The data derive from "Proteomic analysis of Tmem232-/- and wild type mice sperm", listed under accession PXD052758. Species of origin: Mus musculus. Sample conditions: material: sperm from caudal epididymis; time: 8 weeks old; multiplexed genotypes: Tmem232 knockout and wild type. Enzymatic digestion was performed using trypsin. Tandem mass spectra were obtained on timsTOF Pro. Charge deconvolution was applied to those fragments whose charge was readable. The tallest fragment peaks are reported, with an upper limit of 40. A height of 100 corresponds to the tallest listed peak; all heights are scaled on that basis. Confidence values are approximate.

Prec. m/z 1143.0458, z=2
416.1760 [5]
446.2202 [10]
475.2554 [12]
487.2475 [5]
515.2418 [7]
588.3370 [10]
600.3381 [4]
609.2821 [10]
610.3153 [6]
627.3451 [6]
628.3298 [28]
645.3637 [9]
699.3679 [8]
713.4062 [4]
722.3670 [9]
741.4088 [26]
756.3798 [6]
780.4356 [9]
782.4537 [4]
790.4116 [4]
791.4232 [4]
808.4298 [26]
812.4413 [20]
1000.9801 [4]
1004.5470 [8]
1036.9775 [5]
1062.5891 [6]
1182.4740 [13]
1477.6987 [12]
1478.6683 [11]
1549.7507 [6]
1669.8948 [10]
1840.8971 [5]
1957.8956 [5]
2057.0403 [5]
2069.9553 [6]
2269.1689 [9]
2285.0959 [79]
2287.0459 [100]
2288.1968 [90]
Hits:
- TILM(ox)IGYPVVSC(cam)QWDEETK (confidence 90%)
Modified residues: oxidation on M4 and carbamidomethylation on C12
Chemical formula: C101H157N23O33S2
Precursor mass error: +0.7 ppm
Explained intensity: 30%
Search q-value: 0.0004
From protein: Inactive ribonuclease-like protein 9 (Rnase9, P60154)
Position in protein: 152-170
Protein's organism: Mus musculus
Precursor neutral mass: 2284.077 Da
Order not shown by the fragments: T1-L3, P8-V9, S11-K19
Interpreted peaks:
1182.4740  y9+
1957.8956  y16+
475.2554  b4+
588.3370  b5+ +I
645.3637  b6+ +G
808.4298  b7+ +Y
1004.5470  b9+ +PV
627.3451  b6-H2O+
790.4116  b7-H2O+
780.4356  a7+
2285.0959  parent+